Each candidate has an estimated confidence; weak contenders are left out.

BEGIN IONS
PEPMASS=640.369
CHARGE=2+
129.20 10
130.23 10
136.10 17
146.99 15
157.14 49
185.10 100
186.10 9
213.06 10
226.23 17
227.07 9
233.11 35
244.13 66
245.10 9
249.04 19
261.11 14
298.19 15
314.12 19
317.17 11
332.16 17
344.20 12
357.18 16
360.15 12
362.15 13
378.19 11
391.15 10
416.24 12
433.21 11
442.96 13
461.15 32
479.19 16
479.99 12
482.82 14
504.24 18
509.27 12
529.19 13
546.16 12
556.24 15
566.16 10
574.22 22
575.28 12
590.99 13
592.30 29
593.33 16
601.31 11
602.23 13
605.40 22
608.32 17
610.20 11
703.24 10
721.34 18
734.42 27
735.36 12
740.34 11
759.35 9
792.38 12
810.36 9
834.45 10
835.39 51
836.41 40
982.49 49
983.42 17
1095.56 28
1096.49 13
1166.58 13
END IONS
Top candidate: IALFTETFLPK
Probability: 0.99
Close rivals: none
Modified residues: none | Monoisotopic mass: 1278.7224 Da | Bond coverage: 10 of 10 | Organism: Trichodesmium erythraeum | Residues whose order the peaks leave open: none
Peak annotations: {"146.99": "y1", "157.14": "a2", "185.10": "b2", "244.13": "y2", "298.19": "b3", "357.18": "y3", "504.24": "y4", "546.16": "b5", "605.40": "y5", "734.42": "y6", "735.36": "y6 M+1", "835.39": "y7", "982.49": "y8", "983.42": "y8 M+1", "1095.56": "y9", "1096.49": "y9 M+1", "1166.58": "y10"}

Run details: Species sampled: Trichodesmium erythraeum IMS101. Recorded for this sample: strain: IMS101. Enzymatic digestion was performed using trypsin. Instrument: Orbitrap Fusion. Fragments were measured at unit resolution, so match them within 0.5 m/z.